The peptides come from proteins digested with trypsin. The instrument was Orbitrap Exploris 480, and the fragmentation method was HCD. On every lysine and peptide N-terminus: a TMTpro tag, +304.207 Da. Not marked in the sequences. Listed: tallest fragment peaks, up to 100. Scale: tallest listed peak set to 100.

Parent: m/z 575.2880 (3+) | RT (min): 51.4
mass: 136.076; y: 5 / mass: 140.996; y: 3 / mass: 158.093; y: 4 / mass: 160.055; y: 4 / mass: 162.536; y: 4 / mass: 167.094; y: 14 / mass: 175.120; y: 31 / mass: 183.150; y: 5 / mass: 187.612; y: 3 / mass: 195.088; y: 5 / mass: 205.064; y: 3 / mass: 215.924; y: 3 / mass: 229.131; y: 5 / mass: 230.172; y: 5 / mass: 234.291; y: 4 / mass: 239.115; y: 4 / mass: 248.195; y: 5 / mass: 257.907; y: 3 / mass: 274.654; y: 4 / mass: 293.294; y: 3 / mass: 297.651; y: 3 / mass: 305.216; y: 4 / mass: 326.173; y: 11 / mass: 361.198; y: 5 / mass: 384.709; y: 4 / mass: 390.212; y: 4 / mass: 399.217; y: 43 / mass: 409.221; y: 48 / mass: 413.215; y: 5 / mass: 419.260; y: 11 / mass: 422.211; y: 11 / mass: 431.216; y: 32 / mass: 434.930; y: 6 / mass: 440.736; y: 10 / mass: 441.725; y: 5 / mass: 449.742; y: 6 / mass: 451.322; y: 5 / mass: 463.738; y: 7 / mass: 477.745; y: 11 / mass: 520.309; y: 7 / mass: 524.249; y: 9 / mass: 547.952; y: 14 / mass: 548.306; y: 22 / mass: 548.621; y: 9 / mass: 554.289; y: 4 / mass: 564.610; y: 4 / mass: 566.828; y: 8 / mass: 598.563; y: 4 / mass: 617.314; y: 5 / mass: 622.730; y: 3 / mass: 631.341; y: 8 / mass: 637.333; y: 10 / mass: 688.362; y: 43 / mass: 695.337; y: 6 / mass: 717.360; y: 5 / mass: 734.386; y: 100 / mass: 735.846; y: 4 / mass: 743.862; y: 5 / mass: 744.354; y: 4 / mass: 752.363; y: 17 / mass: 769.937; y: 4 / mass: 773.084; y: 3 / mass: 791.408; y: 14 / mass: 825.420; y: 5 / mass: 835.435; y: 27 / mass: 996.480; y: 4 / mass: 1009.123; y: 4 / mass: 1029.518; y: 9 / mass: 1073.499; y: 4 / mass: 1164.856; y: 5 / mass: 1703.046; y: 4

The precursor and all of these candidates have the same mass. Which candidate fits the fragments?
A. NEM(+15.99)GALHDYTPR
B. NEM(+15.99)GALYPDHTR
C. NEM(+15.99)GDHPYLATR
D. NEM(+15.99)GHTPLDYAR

D. Matches among the b and y ions: 6 for A, 6 for B, 6 for C and 11 for D.

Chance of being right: 0.99
Matched peaks:
ion	m/z
immonium Y	136.076
y1-NH3	158.093
internal-GH-CO	167.094
y1	175.120
internal-GH	195.088
internal-M(+15.99)G	205.064
y2-NH3	229.131
internal-HT	239.115
intact tag	305.216
internal-PLD	326.173
y3	409.221
b1	419.260
y8-H2O++	477.745
a2	520.309
y4	524.249
b2	548.306
b3-CH4SO	631.341
y5	637.333
b4-CH4SO	688.362
b3	695.337
y6-NH3	717.360
y6	734.386
b4	752.363
b5-CH4SO	825.420
y7	835.435
y9	1029.518